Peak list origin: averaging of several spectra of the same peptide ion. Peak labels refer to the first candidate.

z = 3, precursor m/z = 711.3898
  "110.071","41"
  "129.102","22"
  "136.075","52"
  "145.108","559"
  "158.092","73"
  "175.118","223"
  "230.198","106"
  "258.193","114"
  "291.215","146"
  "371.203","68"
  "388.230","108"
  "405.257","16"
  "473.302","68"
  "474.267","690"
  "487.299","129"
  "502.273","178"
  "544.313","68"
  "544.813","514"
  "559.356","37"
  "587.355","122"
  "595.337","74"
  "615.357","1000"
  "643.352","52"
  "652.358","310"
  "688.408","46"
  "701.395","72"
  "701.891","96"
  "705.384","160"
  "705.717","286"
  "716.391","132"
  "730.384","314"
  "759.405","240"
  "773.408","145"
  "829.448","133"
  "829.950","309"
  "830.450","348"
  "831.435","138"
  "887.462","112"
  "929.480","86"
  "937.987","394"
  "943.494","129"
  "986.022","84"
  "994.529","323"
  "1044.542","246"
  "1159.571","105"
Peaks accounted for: cleaved tag 145.11 | y1-17 158.09 | y1 175.12 | a1 230.20 | b1 258.19 | y3-17 371.20 | y3 388.23 | b3 474.27 | b6^2 487.30 | y4 502.27 | b7^2 544.81 | a4 559.36 | b4 587.36 | b8^2 595.34 | y5 615.36 | b9-18^2 643.35 | b9^2 652.36 | b5 701.40 | b10^2 701.89 | parent-18^3 705.38 | parent-17^3 705.72 | y11^2 716.39 | y6 730.38 | b11^2 759.41 | y12^2 773.41 | y7 829.45 | y13^2 829.95 | y13^2 iso1 830.45 | y14^2 887.46 | y15-17^2 929.48 | y15^2 937.99 | y8 943.49 | y9 1044.54 | y10 1159.57
Rank 1: [iTRAQ4plex]-ITDINK[iTRAQ4plex]DTNVDLNNVR
Conf.: 0.99
Modifications: an iTRAQ 4-plex tag on the N-terminus and an iTRAQ 4-plex tag on K6
Molecular formula: C84[13C]6H154N26[15N]2O31
Theoretical neutral mass: 2131.1477 Da
Matched intensity: 88%
Order not fixed by the main ion series: N14-V15

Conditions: Species of origin: Plasmodium falciparum. Tandem mass spectra were obtained by HCD.